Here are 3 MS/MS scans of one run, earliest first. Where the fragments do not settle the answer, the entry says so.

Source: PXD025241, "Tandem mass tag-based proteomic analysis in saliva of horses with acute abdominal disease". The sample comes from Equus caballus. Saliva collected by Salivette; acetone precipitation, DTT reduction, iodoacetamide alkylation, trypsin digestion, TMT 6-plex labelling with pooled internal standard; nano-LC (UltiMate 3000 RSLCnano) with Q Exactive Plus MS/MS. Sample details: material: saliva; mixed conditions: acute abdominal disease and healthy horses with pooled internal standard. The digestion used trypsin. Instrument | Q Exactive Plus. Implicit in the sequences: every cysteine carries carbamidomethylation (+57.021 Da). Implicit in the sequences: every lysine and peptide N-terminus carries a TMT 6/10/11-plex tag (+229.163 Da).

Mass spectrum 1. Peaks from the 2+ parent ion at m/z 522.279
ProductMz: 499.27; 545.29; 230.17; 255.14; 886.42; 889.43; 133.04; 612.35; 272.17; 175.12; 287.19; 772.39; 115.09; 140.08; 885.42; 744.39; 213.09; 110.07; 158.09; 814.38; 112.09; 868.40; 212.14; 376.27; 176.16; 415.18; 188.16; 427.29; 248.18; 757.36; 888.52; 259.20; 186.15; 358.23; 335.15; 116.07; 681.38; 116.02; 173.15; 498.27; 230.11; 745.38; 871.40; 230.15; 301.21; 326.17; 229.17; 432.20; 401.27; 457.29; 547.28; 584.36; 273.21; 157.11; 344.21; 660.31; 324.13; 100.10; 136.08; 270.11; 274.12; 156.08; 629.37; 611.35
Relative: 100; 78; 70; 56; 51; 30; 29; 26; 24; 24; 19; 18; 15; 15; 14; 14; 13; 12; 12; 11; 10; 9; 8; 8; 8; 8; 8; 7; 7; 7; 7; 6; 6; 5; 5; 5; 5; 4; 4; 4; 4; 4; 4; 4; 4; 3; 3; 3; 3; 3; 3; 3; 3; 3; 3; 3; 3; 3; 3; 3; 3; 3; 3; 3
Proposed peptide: GPDLCPR
How sure: 90%
Chemical formula: C41[13C]4H75N12[15N]O13S
Calculated monoisotopic mass: 1042.5433 Da
Share of listed intensity explained: 64%
Bonds covered: 6 of 6
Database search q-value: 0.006
Source protein: VWFD domain-containing protein (A0A3Q2HF40)
Residues: 253-259
Ions assigned: imm. R-NH3 112.09, imm. C(cam) 133.04, y1-H2O 157.11, y1-NH3 158.09, y1 175.12, internal PD 213.09, intact tag 230.17, y2-NH3 255.14, a1 259.20, y2 272.17, internal LC 274.12, b1 287.19, internal PDL 326.17, y3-NH3 415.18, y3 432.20, b3 499.27, y4 545.29, a4 584.36, b4 612.35, y5 660.31, a5 744.39, y6 757.36, b5 772.39

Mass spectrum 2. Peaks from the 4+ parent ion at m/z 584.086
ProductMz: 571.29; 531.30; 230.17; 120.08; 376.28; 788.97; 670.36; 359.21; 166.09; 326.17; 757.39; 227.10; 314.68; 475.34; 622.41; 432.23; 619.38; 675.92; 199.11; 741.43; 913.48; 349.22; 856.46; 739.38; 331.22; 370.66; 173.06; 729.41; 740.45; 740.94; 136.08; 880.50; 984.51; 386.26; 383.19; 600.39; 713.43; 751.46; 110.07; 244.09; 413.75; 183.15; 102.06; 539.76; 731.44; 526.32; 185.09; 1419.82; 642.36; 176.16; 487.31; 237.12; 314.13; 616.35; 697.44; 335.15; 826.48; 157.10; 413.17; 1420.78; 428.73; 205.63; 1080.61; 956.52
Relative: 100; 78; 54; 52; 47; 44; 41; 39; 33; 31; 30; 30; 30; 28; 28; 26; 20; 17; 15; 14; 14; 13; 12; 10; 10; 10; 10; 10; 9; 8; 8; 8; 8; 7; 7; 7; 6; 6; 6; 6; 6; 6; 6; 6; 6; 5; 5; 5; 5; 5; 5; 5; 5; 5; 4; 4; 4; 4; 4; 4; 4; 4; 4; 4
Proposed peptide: EPDVSPEIKEEFVK
How sure: 80%
Other candidates: EPDVSPELKEEFVK [20%]
Mass alone cannot separate the I and L versions.
Ions assigned, taking the likeliest candidate: imm. E 102.06, imm. F 120.08, internal SP-CO 157.10, internal SP 185.09, internal PE-CO 199.11, internal PE 227.10, intact tag 230.17, internal SPE 314.13, a1 331.22, b1 359.21, y1 376.28, y2 475.34, y9(3+) 526.32, b3 571.29, internal EIK 600.39, internal KEE 616.35, y6(2+) 619.38, y3 622.41, a4 642.36, b4 670.36, y7(2+) 675.92, internal PEIK 697.44, y8-H2O(2+) 731.44, b5-H2O 739.38, y4 751.46, b5 757.39, y9(2+) 788.97, internal PEIKE 826.48, b11(2+) 856.46, y5 880.50

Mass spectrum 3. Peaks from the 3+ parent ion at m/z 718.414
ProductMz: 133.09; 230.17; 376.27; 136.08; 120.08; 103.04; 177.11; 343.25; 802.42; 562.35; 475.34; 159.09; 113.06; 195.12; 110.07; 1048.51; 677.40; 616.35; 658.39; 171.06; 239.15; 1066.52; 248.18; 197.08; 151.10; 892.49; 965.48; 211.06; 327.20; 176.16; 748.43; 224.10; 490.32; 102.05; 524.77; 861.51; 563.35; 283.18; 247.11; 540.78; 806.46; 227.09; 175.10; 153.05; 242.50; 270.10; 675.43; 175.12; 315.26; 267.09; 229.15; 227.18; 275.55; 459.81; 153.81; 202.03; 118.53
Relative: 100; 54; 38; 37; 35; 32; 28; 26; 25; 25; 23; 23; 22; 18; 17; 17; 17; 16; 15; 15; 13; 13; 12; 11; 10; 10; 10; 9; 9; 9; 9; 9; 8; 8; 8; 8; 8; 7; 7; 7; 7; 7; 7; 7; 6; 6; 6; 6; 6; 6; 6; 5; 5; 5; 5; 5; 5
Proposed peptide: ISGEWYTIILASDVK
How sure: 99%
Chemical formula: C95[13C]8H163N19[15N]2O28
Calculated monoisotopic mass: 2152.2186 Da
Share of listed intensity explained: 38%
Bonds covered: 10 of 14
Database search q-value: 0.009
Source protein: Lipocalin/cytosolic fatty-acid binding domain-containing protein (LOC100056127, A0A3Q2HUS7)
Residues: 56-70
Ions assigned: imm. E 102.05, imm. Y 136.08, imm. W 159.09, intact tag 230.17, a1 315.26, b1 343.25, y1 376.27, y2 475.34, b4 616.35, y4 677.40, y5 748.43, b5 802.42, y6 861.51, b6 965.48, b7-H2O 1048.51, b7 1066.52